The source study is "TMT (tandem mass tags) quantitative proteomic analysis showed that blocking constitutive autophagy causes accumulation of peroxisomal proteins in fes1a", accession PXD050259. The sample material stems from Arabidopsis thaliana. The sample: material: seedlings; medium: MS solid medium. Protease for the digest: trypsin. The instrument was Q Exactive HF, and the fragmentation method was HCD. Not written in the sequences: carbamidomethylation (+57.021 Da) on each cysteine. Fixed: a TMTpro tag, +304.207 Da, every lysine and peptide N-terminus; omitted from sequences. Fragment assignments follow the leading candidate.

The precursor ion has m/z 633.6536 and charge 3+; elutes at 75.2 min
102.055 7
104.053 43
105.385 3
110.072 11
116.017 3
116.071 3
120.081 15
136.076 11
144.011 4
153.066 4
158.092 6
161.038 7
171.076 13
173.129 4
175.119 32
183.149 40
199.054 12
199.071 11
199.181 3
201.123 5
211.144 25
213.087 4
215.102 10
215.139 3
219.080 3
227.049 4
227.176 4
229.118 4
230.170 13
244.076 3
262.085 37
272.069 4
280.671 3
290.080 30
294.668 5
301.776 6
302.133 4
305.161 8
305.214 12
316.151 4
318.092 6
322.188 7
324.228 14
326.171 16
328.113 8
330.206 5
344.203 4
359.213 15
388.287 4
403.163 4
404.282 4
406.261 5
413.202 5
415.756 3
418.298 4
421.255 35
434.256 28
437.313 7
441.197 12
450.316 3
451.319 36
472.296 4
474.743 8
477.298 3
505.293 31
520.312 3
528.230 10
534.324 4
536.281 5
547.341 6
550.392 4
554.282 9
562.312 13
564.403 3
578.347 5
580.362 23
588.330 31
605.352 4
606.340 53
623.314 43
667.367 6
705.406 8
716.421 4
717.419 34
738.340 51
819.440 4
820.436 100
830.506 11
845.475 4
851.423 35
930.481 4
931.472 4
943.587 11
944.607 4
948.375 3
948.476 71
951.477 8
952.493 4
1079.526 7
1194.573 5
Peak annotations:
102.055,Imm-E
104.053,Imm-M
120.081,Imm-F
158.092,y1-NH3+
173.129,internal TV-CO
175.119,y1+
183.149,internal PL-CO
201.123,internal TV
211.144,internal PL
215.102,internal VD
229.118,internal LD
302.133,internal SDV
305.161,y2-NH3+
305.214,intact tag
316.151,internal TVD
318.092,internal DSD
322.188,y2+
326.171,internal PLD
406.261,a1+
413.202,internal PLDS
421.255,y3+
434.256,b1+
474.743,y8++
477.298,a2+
505.293,b2+
528.230,internal PLDSD
536.281,y4+
578.347,a3+
588.330,b3-H2O+
606.340,b3+
623.314,y5+
705.406,b4+
738.340,y6+
820.436,b5+
851.423,y7+
948.476,y8+
951.477,b6+
1079.526,y9+
Interpretation: EATVDMPLDSDVFR
Chance of being right: 99%
PTMs: only the fixed ones; Molecular formula: C76[13C]7H132N18[15N]2O28S; Theoretical neutral mass: 1897.9416 Da; Backbone bonds with an ion: 13 of 13